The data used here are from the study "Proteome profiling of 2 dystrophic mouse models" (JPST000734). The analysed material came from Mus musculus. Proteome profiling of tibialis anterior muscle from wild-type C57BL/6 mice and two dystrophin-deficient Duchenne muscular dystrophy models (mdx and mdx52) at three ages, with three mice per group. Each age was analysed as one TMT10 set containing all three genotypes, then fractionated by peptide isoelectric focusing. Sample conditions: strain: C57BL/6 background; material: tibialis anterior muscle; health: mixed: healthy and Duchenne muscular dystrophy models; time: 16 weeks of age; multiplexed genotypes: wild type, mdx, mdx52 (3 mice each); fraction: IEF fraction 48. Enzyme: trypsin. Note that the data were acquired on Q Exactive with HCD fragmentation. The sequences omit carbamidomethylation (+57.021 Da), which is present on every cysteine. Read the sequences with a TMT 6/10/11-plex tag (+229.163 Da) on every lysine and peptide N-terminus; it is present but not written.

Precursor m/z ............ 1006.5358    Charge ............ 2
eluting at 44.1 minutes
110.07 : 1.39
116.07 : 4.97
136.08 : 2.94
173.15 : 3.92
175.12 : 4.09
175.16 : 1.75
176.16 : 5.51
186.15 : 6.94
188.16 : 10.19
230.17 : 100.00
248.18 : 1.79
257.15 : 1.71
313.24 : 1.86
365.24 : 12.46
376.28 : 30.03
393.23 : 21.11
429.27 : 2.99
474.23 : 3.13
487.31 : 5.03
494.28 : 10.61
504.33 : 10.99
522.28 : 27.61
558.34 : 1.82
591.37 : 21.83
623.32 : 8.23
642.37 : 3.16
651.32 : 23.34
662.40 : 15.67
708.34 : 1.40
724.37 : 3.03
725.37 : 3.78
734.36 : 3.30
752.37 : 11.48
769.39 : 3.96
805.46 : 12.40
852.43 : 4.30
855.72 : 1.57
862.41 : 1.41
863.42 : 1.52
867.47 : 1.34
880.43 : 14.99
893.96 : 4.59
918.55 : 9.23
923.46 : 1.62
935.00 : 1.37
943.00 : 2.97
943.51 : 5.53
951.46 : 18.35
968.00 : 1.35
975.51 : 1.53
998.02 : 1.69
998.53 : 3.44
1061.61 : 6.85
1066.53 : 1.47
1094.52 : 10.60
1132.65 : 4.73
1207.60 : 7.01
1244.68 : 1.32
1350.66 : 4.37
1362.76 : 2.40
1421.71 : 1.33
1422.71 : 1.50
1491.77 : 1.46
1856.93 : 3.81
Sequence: YEETQAE(me)LE(me)ASQK - fairly confident, 90%
Chemical formula: C82[13C]8H144N18[15N]2O31
Species: Mus musculus
Precursor neutral mass: 2011.057 Da
Annotated peaks: y1 (376.28); y2 (504.33); y3 (591.37); y4 (662.40); y5 (805.46); y6 (918.55); y7 (1061.61); y8 (1132.65); b1 (393.23); b2 (522.28); b3 (651.32); b4 (752.37); b5 (880.43); b6 (951.46); b7 (1094.52); b8 (1207.60); b9 (1350.66); b10 (1421.71); y2-NH3 (487.31); b4-H2O (734.36); b5-H2O (862.41); a1 (365.24); a2 (494.28); a3 (623.32); a4 (724.37); a5 (852.43); a6 (923.46); a7 (1066.53); parent-NH3²⁺ (998.02); int. E(me)L (257.15); imm. Y (136.08); tag ion (230.17); b5-H2O+i (863.42); parent-NH3²⁺+i (998.53); b10+i (1422.71)